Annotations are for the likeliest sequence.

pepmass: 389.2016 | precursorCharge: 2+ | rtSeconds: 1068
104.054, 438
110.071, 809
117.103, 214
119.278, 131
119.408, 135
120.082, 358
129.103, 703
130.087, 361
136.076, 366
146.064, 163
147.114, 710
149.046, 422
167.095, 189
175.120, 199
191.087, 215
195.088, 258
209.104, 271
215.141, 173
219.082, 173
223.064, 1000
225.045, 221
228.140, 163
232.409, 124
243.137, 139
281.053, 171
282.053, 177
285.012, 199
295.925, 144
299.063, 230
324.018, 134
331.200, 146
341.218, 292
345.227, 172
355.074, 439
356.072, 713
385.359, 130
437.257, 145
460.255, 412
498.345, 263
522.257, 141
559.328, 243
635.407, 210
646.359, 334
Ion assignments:
104.054 imm. M
460.255 y4
646.359 y6
559.328 y5
191.087 a2
175.120 y1
219.082 b2
345.227 y3
Match: MSVN(deam)GIR
Chance of being right: 99%
Mods: deamidation on N4
Formula: C31H56N10O11S
Theoretical neutral mass: 776.3851 Da
Share of listed intensity explained: 17%
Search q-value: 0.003
Source protein: DNA-directed RNA polymerase, mitochondrial (RPO41, P13433)
Taxon: Saccharomyces cerevisiae
Measured neutral mass: 776.389 Da

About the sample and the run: Taxon: Saccharomyces cerevisiae. Sample details: material: mitochondria; genotype: wild type; method: Orbitrap Exploris 480, DDA positive mode. Cleavage enzyme: trypsin. Note that fragmentation was by HCD.